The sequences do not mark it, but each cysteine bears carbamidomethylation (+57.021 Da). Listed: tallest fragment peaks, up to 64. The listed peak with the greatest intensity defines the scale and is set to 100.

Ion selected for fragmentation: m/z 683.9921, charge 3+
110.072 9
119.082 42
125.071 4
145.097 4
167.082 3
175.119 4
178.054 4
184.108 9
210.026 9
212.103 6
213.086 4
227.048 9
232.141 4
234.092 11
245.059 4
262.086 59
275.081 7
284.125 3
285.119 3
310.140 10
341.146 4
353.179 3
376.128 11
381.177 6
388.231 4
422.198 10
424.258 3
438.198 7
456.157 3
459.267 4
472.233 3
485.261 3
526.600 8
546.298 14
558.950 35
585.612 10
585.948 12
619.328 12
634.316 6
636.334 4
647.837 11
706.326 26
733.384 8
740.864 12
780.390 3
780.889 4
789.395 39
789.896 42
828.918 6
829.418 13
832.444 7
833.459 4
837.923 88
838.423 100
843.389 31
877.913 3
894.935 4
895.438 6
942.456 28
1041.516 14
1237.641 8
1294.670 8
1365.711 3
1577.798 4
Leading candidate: TCNPPDAGPVVVHCSAGVGR
Confidence: 0.99
Mods: only the fixed ones | Formula: C84H136N28O28S2 | Monoisotopic mass: 2048.9520 Da | Precursor error: +1.2 ppm | Intensity explained: 81% | Bond coverage: 16 of 19 | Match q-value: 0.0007 | Precursor neutral mass: 2048.954 Da | Order not fixed by the main ion series: T1-C2, P9-V10, G17-V18
Fragment ions: y1 +R 175.119 | y2 +G 232.141 | y4 +GV 388.231 | y5 +A 459.267 | y6 +S 546.298 | y7 +C 706.326 | y8 +H 843.389 | y8++ 422.198 | y9 +V 942.456 | y10 +V 1041.516 | y12 +PV 1237.641 | y12++ 619.328 | y13 +G 1294.670 | y13++ 647.837 | y14 +A 1365.711 | y15++ +D 740.864 | y16 +P 1577.798 | y16++ 789.395 | y17++ +P 837.923 | y17+++ 558.950 | y18++ +N 894.935 | b2 +TC 262.086 | b3 +N 376.128 | y16-H2O++ 780.390 | y16-NH3++ 780.889 | y17-H2O++ 828.918 | y17-NH3++ 829.418 | b4-NH3 456.157 | a2 234.092 | int NP-CO 184.108 | int NP 212.103 | int PD 213.086 | int CN 275.081 | int PDA 284.125 | int PPD 310.140 | int PDAG 341.146 | int PPDA 381.177 | int PPDAG 438.198 | H immonium 110.072 | y16++ iso1 789.896 | y17++ iso1 838.423 | y18++ iso1 895.438

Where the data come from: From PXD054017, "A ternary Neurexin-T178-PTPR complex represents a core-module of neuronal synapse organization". The study covers Mus musculus and Rattus norvegicus. Recorded for this sample: genotype: T178B knockdown (shRNA); treatment: affinity purification with anti-PTPRS; method: Q Exactive HF-X, HCD top25. The protein sample was treated with trypsin for digestion.